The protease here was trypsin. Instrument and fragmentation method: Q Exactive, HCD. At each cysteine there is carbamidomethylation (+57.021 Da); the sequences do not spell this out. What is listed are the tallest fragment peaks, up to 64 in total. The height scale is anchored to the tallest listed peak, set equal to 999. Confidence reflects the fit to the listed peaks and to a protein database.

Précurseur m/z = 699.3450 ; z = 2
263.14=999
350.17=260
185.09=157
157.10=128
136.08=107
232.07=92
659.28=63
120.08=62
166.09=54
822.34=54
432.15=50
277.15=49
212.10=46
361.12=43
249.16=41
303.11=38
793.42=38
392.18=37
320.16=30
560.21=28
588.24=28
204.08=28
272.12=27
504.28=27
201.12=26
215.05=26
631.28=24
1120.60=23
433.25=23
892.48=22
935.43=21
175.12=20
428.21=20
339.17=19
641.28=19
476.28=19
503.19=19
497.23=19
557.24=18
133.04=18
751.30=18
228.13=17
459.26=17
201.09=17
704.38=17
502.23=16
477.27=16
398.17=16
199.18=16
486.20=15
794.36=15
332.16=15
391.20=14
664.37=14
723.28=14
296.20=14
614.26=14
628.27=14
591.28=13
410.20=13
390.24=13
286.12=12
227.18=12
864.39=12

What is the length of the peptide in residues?
The peptide is 13 residues long.

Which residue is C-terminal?
It is phenylalanine (F).

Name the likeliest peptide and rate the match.
ACAEAGVYLISPF - 0.99

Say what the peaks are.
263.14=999 [y_2]
350.17=260 [y_3]
185.09=157 [internal SP]
157.10=128 [internal GV]
136.08=107 [immonium Y]
232.07=92 [b_2]
659.28=63 [b_7]
120.08=62 [immonium F]
166.09=54 [y_1]
822.34=54 [b_8]
432.15=50 [b_4]
277.15=49 [internal YL]
212.10=46 [?]
361.12=43 [internal CAE]
249.16=41 [internal YL-28]
303.11=38 [b_3]
793.42=38 [?]
392.18=37 [?]
320.16=30 [internal GVY]
560.21=28 [b_6]
588.24=28 [?]
204.08=28 [a_2]
272.12=27 [internal AEA]
504.28=27 [?]
201.12=26 [internal IS]
215.05=26 [?]
631.28=24 [a_7]
1120.60=23 [?]
433.25=23 [internal GVYL]
892.48=22 [?]
935.43=21 [b_9]
175.12=20 [?]
428.21=20 [?]
339.17=19 [?]
641.28=19 [b_7-18]
476.28=19 [?]
503.19=19 [b_5]
497.23=19 [?]
557.24=18 [?]
133.04=18 [immonium C(cam)]
751.30=18 [?]
228.13=17 [internal AGV]
459.26=17 [?]
201.09=17 [internal AE]
704.38=17 [?]
502.23=16 [?]
477.27=16 [internal YLIS]
398.17=16 [?]
199.18=16 [internal LI-28]
486.20=15 [?]
794.36=15 [?]
332.16=15 [y_3-18]
391.20=14 [internal AGVY]
664.37=14 [?]
723.28=14 [?]
296.20=14 [?]
614.26=14 [?]
628.27=14 [?]
591.28=13 [?]
410.20=13 [?]
390.24=13 [internal YLI]
286.12=12 [?]
227.18=12 [internal LI]
864.39=12 [?]

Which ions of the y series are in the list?
y1, y2 and y3.

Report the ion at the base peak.
Ion y_2 is the peak at m/z 263.14: the last 2 residues (PF), charge 1+.

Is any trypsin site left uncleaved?
Missed sites: 0.